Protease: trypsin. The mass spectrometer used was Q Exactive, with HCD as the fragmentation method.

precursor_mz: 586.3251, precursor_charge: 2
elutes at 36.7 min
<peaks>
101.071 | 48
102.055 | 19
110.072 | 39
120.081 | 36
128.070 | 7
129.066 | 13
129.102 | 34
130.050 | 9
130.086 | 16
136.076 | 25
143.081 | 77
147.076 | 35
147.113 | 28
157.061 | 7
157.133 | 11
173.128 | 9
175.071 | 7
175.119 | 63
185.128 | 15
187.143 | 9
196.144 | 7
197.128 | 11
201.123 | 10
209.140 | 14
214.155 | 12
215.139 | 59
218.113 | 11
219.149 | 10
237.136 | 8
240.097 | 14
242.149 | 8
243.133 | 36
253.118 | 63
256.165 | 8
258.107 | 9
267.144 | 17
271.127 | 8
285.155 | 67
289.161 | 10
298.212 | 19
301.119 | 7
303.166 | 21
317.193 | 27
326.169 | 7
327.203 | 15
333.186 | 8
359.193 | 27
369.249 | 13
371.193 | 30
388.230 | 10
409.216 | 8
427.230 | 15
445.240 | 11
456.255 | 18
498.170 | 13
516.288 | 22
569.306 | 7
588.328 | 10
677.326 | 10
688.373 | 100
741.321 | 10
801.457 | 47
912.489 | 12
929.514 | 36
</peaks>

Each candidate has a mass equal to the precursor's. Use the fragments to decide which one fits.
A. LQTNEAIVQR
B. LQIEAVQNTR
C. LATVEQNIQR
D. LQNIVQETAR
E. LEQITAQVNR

E

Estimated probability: 0.99
Labelled peaks: {"101.071": "immonium Q", "102.055": "immonium E", "175.119": "y1", "215.139": "a2", "243.133": "b2", "289.161": "y2", "371.193": "b3", "388.230": "y3", "456.255": "y8-18^2", "516.288": "y4", "688.373": "y6", "801.457": "y7", "912.489": "y8-17", "929.514": "y8"}